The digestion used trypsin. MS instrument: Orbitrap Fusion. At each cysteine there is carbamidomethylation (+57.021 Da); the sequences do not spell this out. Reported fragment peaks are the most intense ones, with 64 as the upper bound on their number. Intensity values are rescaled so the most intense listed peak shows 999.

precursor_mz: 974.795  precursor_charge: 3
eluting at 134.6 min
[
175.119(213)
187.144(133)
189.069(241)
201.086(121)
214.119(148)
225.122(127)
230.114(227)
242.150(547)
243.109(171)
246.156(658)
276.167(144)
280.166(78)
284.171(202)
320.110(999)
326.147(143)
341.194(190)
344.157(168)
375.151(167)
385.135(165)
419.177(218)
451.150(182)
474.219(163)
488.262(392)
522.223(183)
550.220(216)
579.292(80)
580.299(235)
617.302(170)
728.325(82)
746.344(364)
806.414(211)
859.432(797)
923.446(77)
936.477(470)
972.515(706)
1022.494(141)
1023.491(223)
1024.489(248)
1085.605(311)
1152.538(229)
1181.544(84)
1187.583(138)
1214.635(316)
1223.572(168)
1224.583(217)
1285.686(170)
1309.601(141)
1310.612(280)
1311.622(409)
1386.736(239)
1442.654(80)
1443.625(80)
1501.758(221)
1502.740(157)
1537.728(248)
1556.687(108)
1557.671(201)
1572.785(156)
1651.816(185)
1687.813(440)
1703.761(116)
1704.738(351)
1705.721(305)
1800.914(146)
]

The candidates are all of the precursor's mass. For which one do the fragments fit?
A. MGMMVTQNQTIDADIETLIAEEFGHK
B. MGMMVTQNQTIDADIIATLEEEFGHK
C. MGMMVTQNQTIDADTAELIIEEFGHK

C (MGMMVTQNQTIDADTAELIIEEFGHK).

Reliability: secure, 99%
Fragment ions: 189.069 b2+, 201.086 internal AE, 230.114 internal TQ, 243.109 internal QN, 284.171 y2+, 320.110 b3+, 326.147 internal TQN-H2O, 341.194 y3+, 344.157 internal TQN, 419.177 internal GMMV, 451.150 b4+, 488.262 y4+, 522.223 a5+, 550.220 b5+, 617.302 y5+, 728.325 y6-H2O+, 746.344 y6+, 859.432 y7+, 972.515 y8+, 1085.605 y9+, 1214.635 y10+, 1285.686 y11+, 1386.736 y12+, 1501.758 y13+, 1572.785 y14+, 1687.813 y15+, 1800.914 y16+